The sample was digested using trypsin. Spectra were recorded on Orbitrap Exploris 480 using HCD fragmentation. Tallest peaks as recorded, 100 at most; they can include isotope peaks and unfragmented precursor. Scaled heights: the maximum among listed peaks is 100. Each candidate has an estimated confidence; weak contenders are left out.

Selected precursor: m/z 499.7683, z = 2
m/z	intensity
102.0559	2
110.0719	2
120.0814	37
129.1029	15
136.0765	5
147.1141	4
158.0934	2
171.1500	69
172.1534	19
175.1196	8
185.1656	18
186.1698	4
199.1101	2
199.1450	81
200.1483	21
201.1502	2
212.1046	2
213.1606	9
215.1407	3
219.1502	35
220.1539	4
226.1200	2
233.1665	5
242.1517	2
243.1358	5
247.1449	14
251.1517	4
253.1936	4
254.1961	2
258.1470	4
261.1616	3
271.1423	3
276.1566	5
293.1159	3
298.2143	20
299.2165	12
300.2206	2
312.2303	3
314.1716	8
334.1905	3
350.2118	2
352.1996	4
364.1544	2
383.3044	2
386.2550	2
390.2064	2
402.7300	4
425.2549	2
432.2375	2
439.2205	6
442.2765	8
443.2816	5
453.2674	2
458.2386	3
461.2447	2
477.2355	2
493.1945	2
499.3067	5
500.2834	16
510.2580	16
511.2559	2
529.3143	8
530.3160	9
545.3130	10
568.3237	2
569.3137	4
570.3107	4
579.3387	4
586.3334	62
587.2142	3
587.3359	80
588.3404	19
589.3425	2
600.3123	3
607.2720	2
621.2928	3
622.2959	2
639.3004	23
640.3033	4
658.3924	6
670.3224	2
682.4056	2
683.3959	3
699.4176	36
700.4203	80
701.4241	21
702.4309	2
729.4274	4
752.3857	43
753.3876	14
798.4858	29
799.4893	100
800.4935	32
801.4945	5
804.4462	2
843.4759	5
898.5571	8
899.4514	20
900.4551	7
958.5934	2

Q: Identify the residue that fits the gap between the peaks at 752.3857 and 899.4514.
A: Observed difference: 147.0657. Matching residue: phenylalanine (F). Residue mass: 147.0684.

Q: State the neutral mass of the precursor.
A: (m/z − 1.00728) × 2 = 997.522 Da.

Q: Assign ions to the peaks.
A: 102.06 = immonium E, 120.08 = immonium F, 129.10 = y1-H2O, 136.08 = immonium Y, 147.11 = y1, 219.15 = a2, 220.15 = a2+i, 247.14 = b2, 258.15 = y2-H2O, 276.16 = y2, 314.17 = internal IEA, 364.15 = internal EAY, 390.21 = internal FIE, 439.22 = y3, 461.24 = internal FIEA, 477.24 = internal IEAY, 493.19 = internal EAYE, 510.26 = y4, 621.29 = y5-H2O, 622.30 = y5-H2O+i, 639.30 = y5, 640.30 = y5+i, 752.39 = y6, 753.39 = y6+i, 899.45 = y7, 900.46 = y7+i

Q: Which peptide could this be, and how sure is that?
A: VFIEAYEK
Match confidence: 99%
Probably mixed in: VVVLGSGPIR, 2+, precursor 498.82. Ions: 175.12 = y1, 199.15 = b2, 298.21 = b3, 442.28 = y4, 529.31 = y5, 586.33 = y6, 699.42 = y7, 798.49 = y8